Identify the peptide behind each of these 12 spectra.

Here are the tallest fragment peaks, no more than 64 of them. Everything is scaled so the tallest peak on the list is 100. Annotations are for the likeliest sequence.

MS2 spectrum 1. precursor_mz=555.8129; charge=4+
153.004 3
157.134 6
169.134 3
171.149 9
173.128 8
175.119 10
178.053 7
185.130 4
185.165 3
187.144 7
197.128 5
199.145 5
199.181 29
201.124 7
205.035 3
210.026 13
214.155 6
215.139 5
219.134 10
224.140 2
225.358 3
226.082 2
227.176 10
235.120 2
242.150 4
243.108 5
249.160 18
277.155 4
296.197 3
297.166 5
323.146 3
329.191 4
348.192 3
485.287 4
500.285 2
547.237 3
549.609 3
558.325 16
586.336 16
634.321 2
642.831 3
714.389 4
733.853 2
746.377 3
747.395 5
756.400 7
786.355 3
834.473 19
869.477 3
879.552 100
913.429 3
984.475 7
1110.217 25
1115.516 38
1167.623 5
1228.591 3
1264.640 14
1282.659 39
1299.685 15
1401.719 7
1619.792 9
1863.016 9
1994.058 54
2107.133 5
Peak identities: y1 (175.119), y3 (329.191), y4 (485.287), y8 (879.552), y17 (1863.016), y18 (1994.058), y19 (2107.133), b2 (227.176), b14-18^2 (746.377), a2 (199.181)
Possible sequences: {"IIMATNRPDTLDPALLRPGR": "strong"}

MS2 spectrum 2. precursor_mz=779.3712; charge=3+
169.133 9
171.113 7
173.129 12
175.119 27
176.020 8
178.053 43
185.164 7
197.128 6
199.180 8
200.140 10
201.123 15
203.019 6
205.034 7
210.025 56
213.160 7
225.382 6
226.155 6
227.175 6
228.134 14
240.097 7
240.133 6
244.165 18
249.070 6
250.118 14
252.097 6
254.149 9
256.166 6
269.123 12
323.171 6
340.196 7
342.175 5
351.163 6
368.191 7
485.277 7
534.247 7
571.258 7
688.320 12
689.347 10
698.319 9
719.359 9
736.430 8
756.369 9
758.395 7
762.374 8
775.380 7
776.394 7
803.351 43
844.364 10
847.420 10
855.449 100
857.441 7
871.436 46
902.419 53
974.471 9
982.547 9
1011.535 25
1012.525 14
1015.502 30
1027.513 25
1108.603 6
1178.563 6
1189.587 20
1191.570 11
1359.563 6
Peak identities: y2 (244.165), y6 (688.320), y7 (803.351), y8 (902.419), y9 (1015.502), y10 (1178.563), b3 (342.175), y2-18 (226.155)
Possible sequences: {"QNVSQGTELNSYLVDNNDTPK": "strong"}

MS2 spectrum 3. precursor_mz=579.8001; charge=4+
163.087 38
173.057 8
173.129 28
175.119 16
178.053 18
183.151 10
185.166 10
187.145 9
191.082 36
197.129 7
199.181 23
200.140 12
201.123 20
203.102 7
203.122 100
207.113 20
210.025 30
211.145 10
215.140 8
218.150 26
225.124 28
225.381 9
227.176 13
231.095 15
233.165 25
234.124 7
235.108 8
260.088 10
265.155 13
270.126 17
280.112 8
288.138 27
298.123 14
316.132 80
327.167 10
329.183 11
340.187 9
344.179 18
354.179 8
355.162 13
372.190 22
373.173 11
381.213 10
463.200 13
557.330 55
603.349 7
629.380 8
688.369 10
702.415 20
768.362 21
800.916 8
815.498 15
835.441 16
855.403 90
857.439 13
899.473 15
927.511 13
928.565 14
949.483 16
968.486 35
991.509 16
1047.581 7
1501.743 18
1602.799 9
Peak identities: y2 (218.150), y5 (557.330), y6 (688.369), y7 (835.441), y8 (949.483), y13 (1501.743), y14^2 (800.916), b3 (288.138), y2-18 (200.140), y2-17 (201.123), y3-18 (329.183), b3-18 (270.126), a2 (203.122), int(GDS) (260.088), int(PLE) (340.187), int(GDSL) (373.173)
Possible sequences: {"MVGDSLIVHDATKNFMPLEAK": "strong"}

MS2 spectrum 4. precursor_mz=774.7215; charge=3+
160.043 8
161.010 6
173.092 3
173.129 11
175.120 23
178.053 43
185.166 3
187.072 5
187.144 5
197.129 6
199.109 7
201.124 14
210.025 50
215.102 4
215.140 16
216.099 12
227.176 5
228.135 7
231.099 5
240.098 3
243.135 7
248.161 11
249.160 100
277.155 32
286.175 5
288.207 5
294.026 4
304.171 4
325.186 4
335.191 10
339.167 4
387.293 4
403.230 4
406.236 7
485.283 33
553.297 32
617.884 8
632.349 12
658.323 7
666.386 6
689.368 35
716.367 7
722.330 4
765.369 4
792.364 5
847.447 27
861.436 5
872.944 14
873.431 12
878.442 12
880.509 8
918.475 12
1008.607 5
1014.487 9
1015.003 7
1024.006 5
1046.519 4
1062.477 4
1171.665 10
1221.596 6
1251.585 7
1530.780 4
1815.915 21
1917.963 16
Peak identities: y2 (248.161), y3 (335.191), y4 (406.236), y5 (553.297), y6 (666.386), y8 (880.509), y9 (1008.607), y10 (1171.665), y15^2 (872.944), y16 (1815.915), b2 (277.155), y6-17^2 (325.186), y18-18^2 (1014.487), y18-17^2 (1015.003), a2 (249.160)
Possible sequences: {"YLETASQDNEYKTLIFASTK": "very strong"}

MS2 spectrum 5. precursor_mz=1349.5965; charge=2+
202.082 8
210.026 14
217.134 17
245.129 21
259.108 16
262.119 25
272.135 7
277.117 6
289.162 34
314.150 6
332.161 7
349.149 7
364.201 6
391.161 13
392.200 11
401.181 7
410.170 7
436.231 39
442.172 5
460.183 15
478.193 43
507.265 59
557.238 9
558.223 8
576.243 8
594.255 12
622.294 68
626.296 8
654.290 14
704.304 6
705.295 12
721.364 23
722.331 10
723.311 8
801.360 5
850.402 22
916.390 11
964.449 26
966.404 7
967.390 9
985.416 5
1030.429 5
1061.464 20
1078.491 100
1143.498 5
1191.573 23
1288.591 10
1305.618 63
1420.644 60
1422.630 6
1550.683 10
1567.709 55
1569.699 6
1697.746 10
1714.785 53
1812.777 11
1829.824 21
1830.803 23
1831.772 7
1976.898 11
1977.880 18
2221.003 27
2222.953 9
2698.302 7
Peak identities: y2 (289.162), y3 (436.231), y4 (507.265), y5 (622.294), y6 (721.364), y7 (850.402), y8 (964.449), y9 (1078.491), y10 (1191.573), y11 (1305.618), y12 (1420.644), y13 (1567.709), y14 (1714.785), y15 (1829.824), y18 (2221.003), b2 (277.117), b3 (391.161), b4 (478.193), y2-17 (272.135), y9-17 (1061.464), y11-17 (1288.591), y13-17 (1550.683), y14-17 (1697.746), y15-17 (1812.777), b2-18 (259.108), b4-18 (460.183), b5-18 (557.238), b5-17 (558.223), b6-18 (704.304), b8-18 (966.404), b8-17 (967.390), b15-17 (1831.772), int(NS) (202.082), int(PF-28) (217.134), int(PF) (245.129), int(FN) (262.119), int(SPF-18) (314.150), int(SPF) (332.161), int(FNS) (349.149), int(FFD) (410.170), int(PFFDF) (654.290), int(PFFDFF) (801.360)
Possible sequences: {"(+42.01)-SFNSPFFDFFDNINNEVDAFNR": "very strong"}

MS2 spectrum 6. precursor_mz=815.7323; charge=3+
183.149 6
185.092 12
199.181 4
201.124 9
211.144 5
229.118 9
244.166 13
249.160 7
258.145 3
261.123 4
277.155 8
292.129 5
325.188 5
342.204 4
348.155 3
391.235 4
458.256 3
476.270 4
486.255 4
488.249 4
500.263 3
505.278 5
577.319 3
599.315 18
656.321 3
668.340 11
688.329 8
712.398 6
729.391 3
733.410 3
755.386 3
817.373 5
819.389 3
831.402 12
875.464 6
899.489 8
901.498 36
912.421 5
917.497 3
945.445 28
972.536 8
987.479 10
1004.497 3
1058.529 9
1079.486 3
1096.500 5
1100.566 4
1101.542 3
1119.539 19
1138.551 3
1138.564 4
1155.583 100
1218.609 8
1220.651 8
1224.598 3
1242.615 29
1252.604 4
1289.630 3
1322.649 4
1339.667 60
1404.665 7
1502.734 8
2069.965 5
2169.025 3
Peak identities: y6 (688.329), y7 (817.373), y9 (987.479), y10 (1100.566), y18 (2069.965), y19 (2169.025), b2 (277.155), a2 (249.160)
Possible sequences: {"LYVTYFEGDEKLGLEPDTEAR": "strong"}

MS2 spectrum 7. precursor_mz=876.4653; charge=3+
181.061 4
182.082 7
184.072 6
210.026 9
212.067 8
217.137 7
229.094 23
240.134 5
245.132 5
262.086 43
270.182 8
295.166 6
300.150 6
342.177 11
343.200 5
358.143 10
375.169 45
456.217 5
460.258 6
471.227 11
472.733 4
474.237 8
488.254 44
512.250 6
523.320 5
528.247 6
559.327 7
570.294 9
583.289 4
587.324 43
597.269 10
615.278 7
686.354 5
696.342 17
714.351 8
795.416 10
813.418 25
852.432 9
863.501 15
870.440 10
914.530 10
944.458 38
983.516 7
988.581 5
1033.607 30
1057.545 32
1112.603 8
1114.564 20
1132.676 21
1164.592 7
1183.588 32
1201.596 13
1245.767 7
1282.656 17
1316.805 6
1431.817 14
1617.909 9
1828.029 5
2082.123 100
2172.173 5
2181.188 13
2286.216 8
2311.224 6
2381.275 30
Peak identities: y8 (863.501), y10 (1033.607), y11 (1132.676), y12 (1245.767), y13 (1316.805), y14 (1431.817), y15 (1617.909), y17 (1828.029), y17^2 (914.530), y20 (2172.173), y21 (2286.216), b2 (229.094), b3 (342.177), b4 (456.217), y22-18 (2381.275), b2-17 (212.067), int(IVG) (270.182), int(PLWD) (512.250), int(PLWDA) (583.289)
Possible sequences: {"NNLNTENPLWDAIVGLGFLKDGVK": "strong"}

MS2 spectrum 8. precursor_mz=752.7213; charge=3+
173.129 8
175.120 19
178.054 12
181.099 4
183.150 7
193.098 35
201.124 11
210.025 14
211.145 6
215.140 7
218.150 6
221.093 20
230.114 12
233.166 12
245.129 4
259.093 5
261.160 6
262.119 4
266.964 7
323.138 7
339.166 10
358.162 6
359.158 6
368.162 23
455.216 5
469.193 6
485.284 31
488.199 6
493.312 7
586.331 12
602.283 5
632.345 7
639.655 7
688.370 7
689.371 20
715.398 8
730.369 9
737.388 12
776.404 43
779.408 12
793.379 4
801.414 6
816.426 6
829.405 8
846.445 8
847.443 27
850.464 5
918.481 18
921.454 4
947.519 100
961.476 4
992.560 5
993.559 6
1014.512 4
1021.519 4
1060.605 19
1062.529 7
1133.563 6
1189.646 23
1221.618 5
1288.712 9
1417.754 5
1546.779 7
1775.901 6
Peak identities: y2 (218.150), y4 (493.312), y6 (737.388), y7 (850.464), y8 (947.519), y9 (1060.605), y10 (1189.646), y11 (1288.712), y12 (1417.754), y13 (1546.779), y15 (1775.901), b2 (221.093), b3 (368.162), y2-17 (201.124), a2 (193.098), int(LP-28) (183.150), int(LP) (211.145), int(IT) (215.140), int(TQ) (230.114), int(FI-28) (233.166), int(EE) (259.093), int(FI) (261.160), int(EEV) (358.162), int(TQE) (359.158), int(PLED) (455.216), int(TQEE) (488.199), int(PLEDF) (602.283)
Possible sequences: {"GYFITQEEVELPLEDFKAK": "very strong"}

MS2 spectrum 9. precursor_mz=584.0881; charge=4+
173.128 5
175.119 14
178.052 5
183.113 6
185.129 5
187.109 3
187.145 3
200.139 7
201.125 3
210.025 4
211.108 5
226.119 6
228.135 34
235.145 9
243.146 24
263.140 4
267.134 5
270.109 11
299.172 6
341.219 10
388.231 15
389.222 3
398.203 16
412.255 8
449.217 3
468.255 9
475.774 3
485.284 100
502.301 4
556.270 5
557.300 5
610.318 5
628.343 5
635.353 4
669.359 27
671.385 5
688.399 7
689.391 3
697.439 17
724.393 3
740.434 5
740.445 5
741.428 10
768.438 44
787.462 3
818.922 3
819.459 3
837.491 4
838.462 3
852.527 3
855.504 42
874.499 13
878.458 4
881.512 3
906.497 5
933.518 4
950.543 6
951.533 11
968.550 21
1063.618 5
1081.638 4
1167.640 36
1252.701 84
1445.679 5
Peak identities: y1 (175.119), y4 (388.231), y5 (485.284), y5^2 (243.146), y7 (697.439), y9 (855.504), y13 (1252.701), b2 (228.135), b3 (341.219), b4 (412.255), b9 (968.550), b10 (1081.638), y5-17 (468.255), y9-18 (837.491), b2-17 (211.108), b9-18 (950.543), b9-17 (951.533), b9-18^2 (475.774), b10-18 (1063.618), a2 (200.139), int(SI-28) (173.128), int(SI-18) (183.113), int(IA) (185.129), int(SI) (201.125), int(PGD) (270.109), int(NIA) (299.172), int(PGDK) (398.203), int(PGDKSA) (556.270)
Possible sequences: {"INIALNKNSIPGDKSALVPGGVR": "very strong"}

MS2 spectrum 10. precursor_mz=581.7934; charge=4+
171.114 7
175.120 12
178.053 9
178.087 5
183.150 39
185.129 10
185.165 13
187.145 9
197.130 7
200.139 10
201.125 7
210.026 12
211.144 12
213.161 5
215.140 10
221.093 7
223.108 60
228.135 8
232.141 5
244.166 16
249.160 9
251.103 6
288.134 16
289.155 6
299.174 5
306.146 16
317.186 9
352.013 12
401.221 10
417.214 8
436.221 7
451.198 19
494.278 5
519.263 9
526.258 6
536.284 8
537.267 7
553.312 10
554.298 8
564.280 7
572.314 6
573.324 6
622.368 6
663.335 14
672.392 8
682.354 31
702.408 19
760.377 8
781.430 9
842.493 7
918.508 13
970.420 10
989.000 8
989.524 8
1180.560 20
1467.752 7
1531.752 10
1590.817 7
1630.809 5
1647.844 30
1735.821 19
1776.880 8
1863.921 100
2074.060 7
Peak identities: y4 (553.312), y5 (682.354), y6 (781.430), y13 (1590.817), y14 (1647.844), y15 (1776.880), y16 (1863.921), y17^2 (989.000), y18 (2074.060), b2 (251.103), y4-17 (536.284), y14-17 (1630.809), a2 (223.108)
Possible sequences: {"SYPISEGPERANELVESYRK": "strong"}

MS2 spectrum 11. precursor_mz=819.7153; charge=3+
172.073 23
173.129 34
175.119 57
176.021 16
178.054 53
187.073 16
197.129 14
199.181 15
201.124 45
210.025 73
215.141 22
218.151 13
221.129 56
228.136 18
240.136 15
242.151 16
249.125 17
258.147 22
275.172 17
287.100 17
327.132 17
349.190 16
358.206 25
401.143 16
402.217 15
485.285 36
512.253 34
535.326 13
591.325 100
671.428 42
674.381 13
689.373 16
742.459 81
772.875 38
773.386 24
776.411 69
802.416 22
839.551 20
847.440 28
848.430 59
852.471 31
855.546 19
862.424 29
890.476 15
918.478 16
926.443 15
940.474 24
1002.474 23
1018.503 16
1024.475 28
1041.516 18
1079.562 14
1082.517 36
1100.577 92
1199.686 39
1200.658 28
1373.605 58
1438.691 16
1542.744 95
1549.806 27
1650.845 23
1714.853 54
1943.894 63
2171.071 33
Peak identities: y2 (275.172), y4 (535.326), y7 (926.443), y9 (1082.517), y14 (1714.853), y18 (2171.071), b2 (172.073), b3 (287.100), b4 (401.143), y2-17 (258.147), y14-64 (1650.845)
Possible sequences: {"NGDNINDIRAEYGVEM(+15.99)DFLQK": "strong"}

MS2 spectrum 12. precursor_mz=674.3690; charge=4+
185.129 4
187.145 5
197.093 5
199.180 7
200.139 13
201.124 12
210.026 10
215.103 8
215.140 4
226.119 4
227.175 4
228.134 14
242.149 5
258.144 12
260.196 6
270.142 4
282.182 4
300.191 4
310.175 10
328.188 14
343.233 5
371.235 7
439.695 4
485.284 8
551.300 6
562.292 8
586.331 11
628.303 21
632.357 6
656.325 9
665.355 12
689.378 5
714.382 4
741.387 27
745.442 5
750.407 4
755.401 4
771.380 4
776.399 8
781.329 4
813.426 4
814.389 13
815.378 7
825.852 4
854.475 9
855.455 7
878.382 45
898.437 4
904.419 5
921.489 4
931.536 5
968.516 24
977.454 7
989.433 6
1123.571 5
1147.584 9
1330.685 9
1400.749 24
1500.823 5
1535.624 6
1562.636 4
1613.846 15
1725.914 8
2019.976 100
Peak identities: y2 (260.196), y3^2 (187.145), y10^2 (551.300), y12^2 (665.355), y13 (1400.749), y14^2 (750.407), y15 (1613.846), b5 (628.303), b6 (741.387), b7 (854.475), b8 (968.516), y9-17^2 (485.284), y16-17^2 (855.455), y21-17^2 (1147.584)
Possible sequences: {"IRNEDLLNLNVALDDRNGQSALIK": "strong"}

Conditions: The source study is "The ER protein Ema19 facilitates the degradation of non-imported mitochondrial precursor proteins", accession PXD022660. Organisms in this study: Chlamydomonas reinhardtii and Saccharomyces cerevisiae. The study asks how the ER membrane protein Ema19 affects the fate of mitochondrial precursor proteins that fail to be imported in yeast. Digest: trypsin. The experiment used Q Exactive HF as its mass spectrometer. Where isotope peaks gave a fragment's charge, it was converted to its singly charged m/z.